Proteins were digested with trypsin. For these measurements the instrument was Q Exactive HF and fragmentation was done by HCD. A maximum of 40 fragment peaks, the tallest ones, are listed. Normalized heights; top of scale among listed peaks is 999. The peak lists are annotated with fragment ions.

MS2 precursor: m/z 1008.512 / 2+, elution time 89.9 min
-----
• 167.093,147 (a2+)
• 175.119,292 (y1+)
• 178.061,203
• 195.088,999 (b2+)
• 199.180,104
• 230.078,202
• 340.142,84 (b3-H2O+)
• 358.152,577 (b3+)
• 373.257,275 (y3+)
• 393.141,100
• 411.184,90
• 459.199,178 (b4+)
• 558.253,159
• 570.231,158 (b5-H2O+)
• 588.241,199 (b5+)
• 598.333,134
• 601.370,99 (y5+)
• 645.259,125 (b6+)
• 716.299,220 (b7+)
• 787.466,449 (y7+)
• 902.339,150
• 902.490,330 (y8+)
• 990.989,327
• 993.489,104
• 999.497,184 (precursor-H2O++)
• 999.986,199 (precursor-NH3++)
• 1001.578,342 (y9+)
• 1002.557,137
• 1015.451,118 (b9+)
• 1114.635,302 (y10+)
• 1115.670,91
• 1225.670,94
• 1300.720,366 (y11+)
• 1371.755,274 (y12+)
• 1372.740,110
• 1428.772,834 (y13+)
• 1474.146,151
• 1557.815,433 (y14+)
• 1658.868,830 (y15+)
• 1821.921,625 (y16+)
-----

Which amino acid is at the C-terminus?
Arginine, symbol R.

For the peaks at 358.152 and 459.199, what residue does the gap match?
It works out to 101.047, which fits threonine (T) (residue mass 101.048).

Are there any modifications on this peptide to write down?
Yes. What should be reported: carbamidomethylation on E8.

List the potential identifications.
GHYTEGAE(+57.02)LVDSVLDVVR, probability 90%

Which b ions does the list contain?
b2, b3, b4, b5, b6, b7 and b9.

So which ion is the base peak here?
The ion b2+ gives the peak at m/z 195.088; it corresponds to the first 2 residues (GH), charge 1+.